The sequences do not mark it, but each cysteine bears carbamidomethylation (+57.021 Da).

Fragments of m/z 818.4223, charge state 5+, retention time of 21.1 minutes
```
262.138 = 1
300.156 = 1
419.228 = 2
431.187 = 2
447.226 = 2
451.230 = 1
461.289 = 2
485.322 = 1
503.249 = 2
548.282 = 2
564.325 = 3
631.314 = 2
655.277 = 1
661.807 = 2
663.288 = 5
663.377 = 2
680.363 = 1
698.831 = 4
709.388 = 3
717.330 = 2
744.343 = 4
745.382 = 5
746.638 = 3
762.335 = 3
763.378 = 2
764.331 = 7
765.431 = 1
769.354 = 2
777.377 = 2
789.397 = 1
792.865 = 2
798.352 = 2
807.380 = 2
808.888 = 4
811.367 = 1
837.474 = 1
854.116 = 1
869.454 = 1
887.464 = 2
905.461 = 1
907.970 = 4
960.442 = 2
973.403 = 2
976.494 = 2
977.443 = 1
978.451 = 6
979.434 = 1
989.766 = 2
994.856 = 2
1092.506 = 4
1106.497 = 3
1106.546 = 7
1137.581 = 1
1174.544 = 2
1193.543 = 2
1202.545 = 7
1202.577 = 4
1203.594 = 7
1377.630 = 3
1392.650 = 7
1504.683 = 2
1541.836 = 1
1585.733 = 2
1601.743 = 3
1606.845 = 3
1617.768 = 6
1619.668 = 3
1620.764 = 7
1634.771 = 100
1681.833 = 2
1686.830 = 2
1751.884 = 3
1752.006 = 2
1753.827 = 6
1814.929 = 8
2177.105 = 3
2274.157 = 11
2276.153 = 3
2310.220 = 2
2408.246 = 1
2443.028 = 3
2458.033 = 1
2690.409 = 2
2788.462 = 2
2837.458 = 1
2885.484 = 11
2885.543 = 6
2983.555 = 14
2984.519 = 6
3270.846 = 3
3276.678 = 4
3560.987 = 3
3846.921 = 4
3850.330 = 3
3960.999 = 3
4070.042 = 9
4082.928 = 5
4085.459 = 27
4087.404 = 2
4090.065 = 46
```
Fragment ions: 262.14 y2, 300.16 EVA internal, 744.34 b7, 762.34 y6, 854.12 y25³⁺, 907.97 b17²⁺, 960.44 b9-H2O, 976.49 y18²⁺, 977.44 y8, 978.45 b9, 994.86 y29³⁺, 1106.55 b10, 1137.58 y22²⁺, 1202.55 y10, 1203.59 b11, 1686.83 b16, 1751.88 y16, 1814.93 b17, 2177.11 y21, 2274.16 y22, 2408.25 b24, 2690.41 b27, 2788.46 y27, 2885.48 y28, 2983.56 b30
Ranking:
* KDVNDTASFKPPEVASKPPGASLAGPKPVPQSQFSEHDK, fairly confident
Formula: C181H283N49O59
Monoisotopic mass: 4087.0651 Da
From protein: Tight junction protein 1 (Tjp1, P39447)
Protein positions: 1282-1320
Organism: Mus musculus
Observed mass: 4087.075 Da

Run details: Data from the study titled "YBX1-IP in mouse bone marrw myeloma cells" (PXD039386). The sample was sourced from Mus musculus. Sample conditions: material: bone marrow myeloma cells; treatment: immunoprecipitation with anti-YBX1 antibody; extract: YBX1 immunoprecipitate, in-gel trypsin digest. Protein digestion was performed with trypsin. Acquisition details: instrument Q Exactive HF, fragmentation CID.